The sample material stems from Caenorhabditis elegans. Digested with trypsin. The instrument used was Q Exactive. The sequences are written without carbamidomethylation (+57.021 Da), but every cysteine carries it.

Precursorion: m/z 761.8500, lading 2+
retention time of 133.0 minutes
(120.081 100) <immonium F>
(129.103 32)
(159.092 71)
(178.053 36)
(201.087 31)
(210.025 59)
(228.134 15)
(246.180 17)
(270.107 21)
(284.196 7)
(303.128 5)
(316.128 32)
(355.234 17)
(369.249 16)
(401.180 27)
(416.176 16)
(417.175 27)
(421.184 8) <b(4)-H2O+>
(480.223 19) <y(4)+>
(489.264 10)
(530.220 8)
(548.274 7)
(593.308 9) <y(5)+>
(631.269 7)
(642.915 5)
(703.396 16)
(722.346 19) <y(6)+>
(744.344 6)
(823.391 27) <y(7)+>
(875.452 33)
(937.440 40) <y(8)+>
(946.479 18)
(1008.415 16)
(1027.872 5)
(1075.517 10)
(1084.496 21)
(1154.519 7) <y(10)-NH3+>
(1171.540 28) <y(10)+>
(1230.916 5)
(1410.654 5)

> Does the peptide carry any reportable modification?
The answer is no.

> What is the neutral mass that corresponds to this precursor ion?
1521.685 Da, the result of (m/z minus 1.00728) times 2.

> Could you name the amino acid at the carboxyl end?
Arginine, symbol R.

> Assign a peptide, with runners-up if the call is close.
{"GFFSFNTEISSMR": 0.99}

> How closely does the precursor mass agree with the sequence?
A theoretical m/z of 761.8534 puts the error at -4.4 ppm.

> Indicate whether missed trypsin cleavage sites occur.
None present.